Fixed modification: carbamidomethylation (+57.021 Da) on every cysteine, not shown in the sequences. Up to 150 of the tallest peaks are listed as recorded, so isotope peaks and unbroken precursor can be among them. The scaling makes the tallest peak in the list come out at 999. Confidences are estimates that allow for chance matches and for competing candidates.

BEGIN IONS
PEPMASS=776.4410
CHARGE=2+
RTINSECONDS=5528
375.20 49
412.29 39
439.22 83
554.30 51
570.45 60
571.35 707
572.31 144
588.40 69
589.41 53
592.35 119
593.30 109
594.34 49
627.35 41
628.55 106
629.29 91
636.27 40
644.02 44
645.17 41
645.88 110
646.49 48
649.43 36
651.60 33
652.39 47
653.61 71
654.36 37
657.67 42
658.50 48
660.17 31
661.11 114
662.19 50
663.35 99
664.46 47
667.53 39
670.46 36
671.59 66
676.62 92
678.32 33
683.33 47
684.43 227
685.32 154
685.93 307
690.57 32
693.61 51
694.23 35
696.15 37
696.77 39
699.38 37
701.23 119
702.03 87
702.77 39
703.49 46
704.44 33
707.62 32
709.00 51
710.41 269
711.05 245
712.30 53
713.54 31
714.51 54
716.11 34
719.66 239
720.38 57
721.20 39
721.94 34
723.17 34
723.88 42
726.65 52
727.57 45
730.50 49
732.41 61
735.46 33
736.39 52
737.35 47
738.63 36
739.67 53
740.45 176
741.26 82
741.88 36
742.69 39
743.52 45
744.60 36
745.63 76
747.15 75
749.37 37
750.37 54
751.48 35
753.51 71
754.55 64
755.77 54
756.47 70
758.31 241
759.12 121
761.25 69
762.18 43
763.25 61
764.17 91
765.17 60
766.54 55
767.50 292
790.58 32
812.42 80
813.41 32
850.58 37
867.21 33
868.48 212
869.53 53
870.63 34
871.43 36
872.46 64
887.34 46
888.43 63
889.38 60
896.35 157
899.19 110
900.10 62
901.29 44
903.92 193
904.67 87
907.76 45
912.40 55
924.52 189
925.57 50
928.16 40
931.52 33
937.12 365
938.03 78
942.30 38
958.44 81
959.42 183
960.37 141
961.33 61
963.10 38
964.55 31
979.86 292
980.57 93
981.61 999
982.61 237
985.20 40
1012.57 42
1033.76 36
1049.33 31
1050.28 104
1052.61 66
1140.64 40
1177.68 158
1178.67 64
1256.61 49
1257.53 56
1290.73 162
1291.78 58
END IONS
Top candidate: GAGLLKEAQLPVIEN
Estimated confidence: 99%
Mods: none | Chemical formula: C69H118N18O22 | Cleavages seen: 8 of 14 | Species: Homo sapiens | Termini: one end was not made by the enzyme
Labelled peaks:
  375.20 y3
  412.29 b5
  554.30 y5-NH3
  571.35 y5
  572.31 y5 13C
  645.88 b13^2+
  652.39 b7-NH3
  684.43 y6
  710.41 b14^2+
  740.45 b8
  741.26 b8 13C
  767.50 p-H2O^2+
  812.42 y7
  813.41 y7 13C
  868.48 b9
  869.53 b9 13C
  964.55 b10-NH3
  981.61 b10
  982.61 b10 13C
  1012.57 y9
  1140.64 y10
  1177.68 b12
  1178.67 b12 13C
  1290.73 b13
  1291.78 b13 13C

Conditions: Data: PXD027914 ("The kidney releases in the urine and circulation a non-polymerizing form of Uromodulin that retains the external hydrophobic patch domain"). Sampled organism(s): Homo sapiens. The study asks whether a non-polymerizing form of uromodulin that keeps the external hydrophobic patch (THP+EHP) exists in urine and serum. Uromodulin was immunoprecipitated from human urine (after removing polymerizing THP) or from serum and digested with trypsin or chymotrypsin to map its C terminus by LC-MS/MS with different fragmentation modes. Experimental condition: method: Orbitrap Fusion Lumos, chymotrypsin digest, CID. Protein digestion was performed with chymotrypsin. These are CID spectra. Fragment masses are of low resolution, good to about 0.5 m/z.